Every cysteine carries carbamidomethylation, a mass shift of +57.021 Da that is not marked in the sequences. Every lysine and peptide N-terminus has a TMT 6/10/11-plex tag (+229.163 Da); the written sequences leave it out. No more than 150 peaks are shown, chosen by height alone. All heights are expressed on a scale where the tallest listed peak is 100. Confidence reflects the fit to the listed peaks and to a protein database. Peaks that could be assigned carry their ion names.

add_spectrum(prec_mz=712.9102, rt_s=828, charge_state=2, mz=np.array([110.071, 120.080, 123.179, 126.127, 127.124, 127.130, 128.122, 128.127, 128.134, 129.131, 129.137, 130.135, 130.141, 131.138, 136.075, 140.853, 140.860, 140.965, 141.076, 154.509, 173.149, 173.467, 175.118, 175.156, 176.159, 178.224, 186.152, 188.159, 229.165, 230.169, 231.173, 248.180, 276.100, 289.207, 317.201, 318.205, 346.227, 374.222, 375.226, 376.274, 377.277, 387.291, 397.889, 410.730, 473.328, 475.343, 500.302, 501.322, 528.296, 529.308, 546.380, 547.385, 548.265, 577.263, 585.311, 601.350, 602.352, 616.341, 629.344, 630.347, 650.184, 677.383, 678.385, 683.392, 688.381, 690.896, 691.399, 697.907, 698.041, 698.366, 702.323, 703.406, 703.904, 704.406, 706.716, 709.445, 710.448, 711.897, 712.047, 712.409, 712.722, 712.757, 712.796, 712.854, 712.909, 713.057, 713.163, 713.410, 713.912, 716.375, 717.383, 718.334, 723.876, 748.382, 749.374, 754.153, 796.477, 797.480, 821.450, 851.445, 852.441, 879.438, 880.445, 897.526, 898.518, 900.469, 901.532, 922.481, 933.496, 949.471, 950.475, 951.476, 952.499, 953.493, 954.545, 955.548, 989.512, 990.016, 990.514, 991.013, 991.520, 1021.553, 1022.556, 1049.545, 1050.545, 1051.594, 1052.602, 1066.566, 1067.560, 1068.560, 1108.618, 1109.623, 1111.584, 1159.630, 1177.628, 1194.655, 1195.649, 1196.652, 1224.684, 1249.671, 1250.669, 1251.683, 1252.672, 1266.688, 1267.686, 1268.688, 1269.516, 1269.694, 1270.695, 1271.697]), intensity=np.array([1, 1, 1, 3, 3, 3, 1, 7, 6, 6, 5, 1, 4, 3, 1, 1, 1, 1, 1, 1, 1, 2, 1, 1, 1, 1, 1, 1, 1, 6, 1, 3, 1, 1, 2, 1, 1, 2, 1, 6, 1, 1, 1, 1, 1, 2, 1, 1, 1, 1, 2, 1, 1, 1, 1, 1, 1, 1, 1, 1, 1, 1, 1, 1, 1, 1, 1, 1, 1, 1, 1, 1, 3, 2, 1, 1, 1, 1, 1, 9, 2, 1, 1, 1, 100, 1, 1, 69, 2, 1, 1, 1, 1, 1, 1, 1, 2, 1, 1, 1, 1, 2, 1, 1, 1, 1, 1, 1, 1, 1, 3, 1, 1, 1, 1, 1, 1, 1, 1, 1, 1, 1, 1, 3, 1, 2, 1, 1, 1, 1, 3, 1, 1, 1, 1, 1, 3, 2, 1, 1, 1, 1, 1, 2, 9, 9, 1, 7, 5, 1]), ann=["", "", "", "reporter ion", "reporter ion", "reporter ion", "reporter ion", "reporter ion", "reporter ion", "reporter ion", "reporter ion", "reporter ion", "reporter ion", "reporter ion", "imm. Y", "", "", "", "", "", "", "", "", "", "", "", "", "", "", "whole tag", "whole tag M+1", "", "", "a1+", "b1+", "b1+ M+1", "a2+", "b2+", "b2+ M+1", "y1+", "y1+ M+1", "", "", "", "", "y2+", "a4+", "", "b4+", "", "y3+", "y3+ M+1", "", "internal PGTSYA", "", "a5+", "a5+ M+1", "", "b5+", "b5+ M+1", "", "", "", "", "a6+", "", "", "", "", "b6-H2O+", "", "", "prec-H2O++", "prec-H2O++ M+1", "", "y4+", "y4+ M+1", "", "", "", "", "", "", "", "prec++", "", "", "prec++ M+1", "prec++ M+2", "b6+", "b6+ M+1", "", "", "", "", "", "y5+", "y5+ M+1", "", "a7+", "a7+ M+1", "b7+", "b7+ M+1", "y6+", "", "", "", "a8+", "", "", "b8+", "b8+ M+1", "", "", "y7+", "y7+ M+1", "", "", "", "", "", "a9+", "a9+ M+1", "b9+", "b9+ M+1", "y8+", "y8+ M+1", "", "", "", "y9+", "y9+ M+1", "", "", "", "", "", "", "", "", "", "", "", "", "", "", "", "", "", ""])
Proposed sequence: SGPGTSYAVK [almost certain]
Modifications: only the fixed ones; Elemental formula: C58[13C]8H107N13[15N]2O19; Precursor mass error: -1.3 ppm; Explained intensity: 77%; Bonds covered: 9 of 9; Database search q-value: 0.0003; Protein's organism: Chaetomium thermophilum

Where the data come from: Sample origin: Thermochaetoides thermophila. Experimental condition: strain: CGMCC 3.17990; material: mycelium; medium: CCM medium; time: 3 days growth; temperature: 30, 50 and 55 °C mixed in one TMT set; fraction: 12. Proteolytic enzyme: trypsin. The peptide ions were fragmented by HCD; the mass spectrometer was Q Exactive Plus.